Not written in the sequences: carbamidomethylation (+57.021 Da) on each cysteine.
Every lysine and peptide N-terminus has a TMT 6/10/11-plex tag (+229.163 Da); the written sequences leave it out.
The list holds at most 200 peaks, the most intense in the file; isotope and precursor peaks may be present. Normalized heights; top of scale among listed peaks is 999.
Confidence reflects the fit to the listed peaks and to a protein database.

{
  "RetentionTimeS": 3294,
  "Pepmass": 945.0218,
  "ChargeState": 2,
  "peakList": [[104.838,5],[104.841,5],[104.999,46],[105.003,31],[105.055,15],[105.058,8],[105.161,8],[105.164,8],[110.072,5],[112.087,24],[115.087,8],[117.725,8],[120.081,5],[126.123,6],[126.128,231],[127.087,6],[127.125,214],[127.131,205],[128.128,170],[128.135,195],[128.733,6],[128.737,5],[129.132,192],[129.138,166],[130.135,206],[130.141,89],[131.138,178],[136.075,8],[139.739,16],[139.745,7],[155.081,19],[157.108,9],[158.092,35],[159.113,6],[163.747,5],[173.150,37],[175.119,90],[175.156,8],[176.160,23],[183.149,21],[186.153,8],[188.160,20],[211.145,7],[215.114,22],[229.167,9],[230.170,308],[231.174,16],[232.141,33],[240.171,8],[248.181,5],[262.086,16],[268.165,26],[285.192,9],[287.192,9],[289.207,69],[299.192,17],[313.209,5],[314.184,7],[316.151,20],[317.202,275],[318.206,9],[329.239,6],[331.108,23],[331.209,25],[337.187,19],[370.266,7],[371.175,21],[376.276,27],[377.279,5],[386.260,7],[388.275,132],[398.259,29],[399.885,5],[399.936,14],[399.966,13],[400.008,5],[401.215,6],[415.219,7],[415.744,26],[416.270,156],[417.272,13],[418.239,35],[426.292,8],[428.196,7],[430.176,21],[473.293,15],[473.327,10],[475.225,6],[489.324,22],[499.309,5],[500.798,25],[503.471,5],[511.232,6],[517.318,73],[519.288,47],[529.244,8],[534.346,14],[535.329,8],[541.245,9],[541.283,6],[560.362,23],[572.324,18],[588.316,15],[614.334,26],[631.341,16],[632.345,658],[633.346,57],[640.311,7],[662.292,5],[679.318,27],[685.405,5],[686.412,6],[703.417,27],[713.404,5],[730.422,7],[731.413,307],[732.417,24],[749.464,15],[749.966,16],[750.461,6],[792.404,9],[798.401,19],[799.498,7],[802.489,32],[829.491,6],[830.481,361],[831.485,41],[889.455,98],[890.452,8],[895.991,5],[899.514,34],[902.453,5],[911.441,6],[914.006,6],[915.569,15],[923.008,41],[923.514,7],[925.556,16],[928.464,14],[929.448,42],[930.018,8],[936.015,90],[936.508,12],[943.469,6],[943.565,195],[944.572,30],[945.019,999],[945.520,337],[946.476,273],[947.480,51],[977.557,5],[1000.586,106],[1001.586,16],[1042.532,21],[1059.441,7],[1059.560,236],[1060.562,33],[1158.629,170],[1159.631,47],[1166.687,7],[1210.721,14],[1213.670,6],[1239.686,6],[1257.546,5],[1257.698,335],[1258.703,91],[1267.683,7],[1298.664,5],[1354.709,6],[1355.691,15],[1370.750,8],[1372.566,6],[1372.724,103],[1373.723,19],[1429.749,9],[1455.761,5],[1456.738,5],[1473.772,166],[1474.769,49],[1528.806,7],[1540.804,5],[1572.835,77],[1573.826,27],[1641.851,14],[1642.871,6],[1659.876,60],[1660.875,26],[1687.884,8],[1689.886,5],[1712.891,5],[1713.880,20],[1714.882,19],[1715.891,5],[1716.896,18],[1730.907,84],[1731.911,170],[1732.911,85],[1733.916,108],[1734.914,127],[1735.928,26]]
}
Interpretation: SVTDVVIGPLCTSVGR (almost certain)
Mods: only the fixed ones
Chemical formula: C78[13C]4H142N21[15N]O26S
Theoretical neutral mass: 1888.0291 Da
Error: -0.0 ppm
Share of listed intensity explained: 78%
Backbone bonds with an ion: 14 of 15
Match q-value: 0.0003
From protein: Caveolin-2 (Cav2, Q2IBC5)
Neutral mass: 1888.029 Da
Order not fixed by the main ion series: I7-G8
Identified fragments: parent^2 (945.019); b4 (632.345); b6 (830.481); parent^2 M+1 (945.520); y12 (1257.698); intact tag (230.170); b5 (731.413); b1 (317.202); y10 (1059.560); reporter (126.128); reporter (127.125); reporter (130.135); reporter (127.131); reporter (128.135); reporter (129.132); reporter (131.138); reporter (128.128); y11 (1158.629); y14 (1473.772); reporter (129.138); b2 (416.270); a2 (388.275); b8 (1000.586); y13 (1372.724); y8 (889.455); y12 M+1 (1258.703); y1 (175.119); parent-H2O^2 (936.015); reporter (130.141); y15 (1572.835); b3 (517.318); a1 (289.207); b4 M+1 (633.346); y14 M+1 (1474.769); y5 (519.288); y11 M+1 (1159.631); y9-NH3 (929.448); b6 M+1 (831.485); y1-NH3 (158.092); y4 (418.239); y10 M+1 (1060.562); y2 (232.141); a6 (802.489); b2-H2O (398.259); a5 (703.417); y6 (679.318); y15 M+1 (1573.826); int. IGP (268.165); b4-H2O (614.334); y3 (331.209); immonium R-NH3 (112.087); b5 M+1 (732.417); y2-NH3 (215.114); a3 (489.324); int. PLC (371.175); int. PL-CO (183.149); y10-NH3 (1042.532); int. VTD (316.151); int. GP (155.081); y13 M+1 (1373.723); b8 M+1 (1001.586); int. CT (262.086); intact tag M+1 (231.174); b7-H2O (925.556); y13-NH3 (1355.691); y9-H2O (928.464); b10 (1210.721); b2 M+1 (417.272); parent-H2O^2 M+1 (936.508); b1 M+1 (318.206); y7 (792.404); y1-H2O (157.108); y8 M+1 (890.452); b11 (1370.750); int. GPLC (428.196); y3-NH3 (314.184); int. VTDV (415.219); int. PL (211.145); y13-H2O (1354.709); int. GP-CO (127.087); reporter (126.123); y4-NH3 (401.215); y12-H2O (1239.686); y14-NH3 (1456.738); b5-H2O (713.404); b3-H2O (499.309); y6-NH3 (662.292); y14-H2O (1455.761)

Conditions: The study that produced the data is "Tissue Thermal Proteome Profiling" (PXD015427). The sample under study is from Rattus norvegicus. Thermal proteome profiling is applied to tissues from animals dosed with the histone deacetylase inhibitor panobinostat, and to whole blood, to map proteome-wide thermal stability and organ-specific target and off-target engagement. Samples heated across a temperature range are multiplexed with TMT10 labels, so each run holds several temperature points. Digestion protease: trypsin. The fragmentation method was HCD, and the measurements were made on Q Exactive.